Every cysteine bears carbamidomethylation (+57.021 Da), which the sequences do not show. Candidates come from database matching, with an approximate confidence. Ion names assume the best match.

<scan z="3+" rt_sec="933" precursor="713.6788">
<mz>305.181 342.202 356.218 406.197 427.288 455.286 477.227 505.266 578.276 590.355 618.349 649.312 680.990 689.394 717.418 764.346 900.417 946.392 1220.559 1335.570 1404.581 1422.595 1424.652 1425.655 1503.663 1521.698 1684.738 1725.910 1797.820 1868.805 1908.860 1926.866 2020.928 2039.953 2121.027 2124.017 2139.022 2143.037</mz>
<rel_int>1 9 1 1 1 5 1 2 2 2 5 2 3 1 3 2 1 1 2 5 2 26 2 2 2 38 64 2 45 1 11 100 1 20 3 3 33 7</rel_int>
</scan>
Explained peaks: y3 +GTK = 305.181 | y5 +GD = 477.227 | y6 +T = 578.276 | y7 +A = 649.312 | y8 +D = 764.346 | y12 = 1220.559 | y13 +D = 1335.570 | y14 +S = 1422.595 | y16 +YV = 1684.738 | y17 +L = 1797.820 | y18 +E = 1926.866 | y19 +L = 2039.953 | b3 +VLE = 342.202 | b4 +L = 455.286 | b5 +Y = 618.349 | b6 +V = 717.418 | y14-18 = 1404.581 | y15-18 = 1503.663 | y18-18 = 1908.860 | a4 = 427.288 | a5 = 590.355 | precursor = 2139.022 | LEL internal = 356.218 | ELY internal = 406.197 | ELYV internal = 505.266
Likeliest peptide: VLELYVSDREGNDATGDGTK
Certainty: 99%
Modified residues: none; Formula: C89H143N25O36; Monoisotopic mass: 2138.0128 Da; Explained intensity: 84%; Backbone bonds with an ion: 13 of 19; Species: Mus musculus; Measured neutral mass: 2138.015 Da; Residues whose order the peaks leave open: R9-N12, G16-D17, G18-K20

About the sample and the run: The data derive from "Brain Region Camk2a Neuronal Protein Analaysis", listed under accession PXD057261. Sample source (organism): Mus musculus. Sample conditions: extract: BONCAT-labelled protein enrichment (DBCO beads). Proteolysis: trypsin. Analysis was carried out on timsTOF Pro.